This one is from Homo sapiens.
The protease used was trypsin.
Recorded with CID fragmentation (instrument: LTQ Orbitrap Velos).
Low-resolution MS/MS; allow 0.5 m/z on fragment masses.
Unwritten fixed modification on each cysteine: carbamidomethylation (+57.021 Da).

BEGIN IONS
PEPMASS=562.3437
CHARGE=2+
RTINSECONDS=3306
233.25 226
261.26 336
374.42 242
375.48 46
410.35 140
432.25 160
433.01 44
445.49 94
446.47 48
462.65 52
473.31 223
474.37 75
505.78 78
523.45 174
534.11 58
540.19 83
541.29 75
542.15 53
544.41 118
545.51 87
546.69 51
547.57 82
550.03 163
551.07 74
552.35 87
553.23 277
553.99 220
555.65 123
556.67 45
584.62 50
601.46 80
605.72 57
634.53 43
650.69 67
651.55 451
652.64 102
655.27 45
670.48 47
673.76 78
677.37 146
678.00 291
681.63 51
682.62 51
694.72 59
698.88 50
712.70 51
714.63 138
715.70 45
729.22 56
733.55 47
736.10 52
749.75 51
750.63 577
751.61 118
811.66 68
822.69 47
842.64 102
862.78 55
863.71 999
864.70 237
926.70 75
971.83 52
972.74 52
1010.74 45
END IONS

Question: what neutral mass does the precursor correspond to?
With 1.00728 as the proton mass, (m/z − 1.00728) × 2 = 1122.673 Da.

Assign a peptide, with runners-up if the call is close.
LFLVQLQEK(+6) 99%

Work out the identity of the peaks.
y7 = 863.71; y6 = 750.63; y5 = 651.55; b2 = 261.26; b3 = 374.42; y7+i = 864.70; a2 = 233.25; b4 = 473.31; y4 = 523.45; y3 = 410.35; b6 = 714.63; y6+i = 751.61; y5+i = 652.64; b7 = 842.64; a4 = 445.49; b5 = 601.46; b4+i = 474.37; b8 = 971.83; y6-NH3 = 733.55; b3+i = 375.48; b6+i = 715.70; y8 = 1010.74; y5-NH3 = 634.53

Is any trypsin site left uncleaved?
Count: 0.

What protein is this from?
Cleavage and polyadenylation specificity factor subunit 5 (NUDT21, O43809), residues 174 to 182.

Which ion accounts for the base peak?
The ion y7 accounts for m/z 863.71: the last 7 residues (LVQLQEK), charge 1+.

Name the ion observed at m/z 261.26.
The signal at m/z 261.26 corresponds to b2, namely the first 2 residues (LF), charge 1+.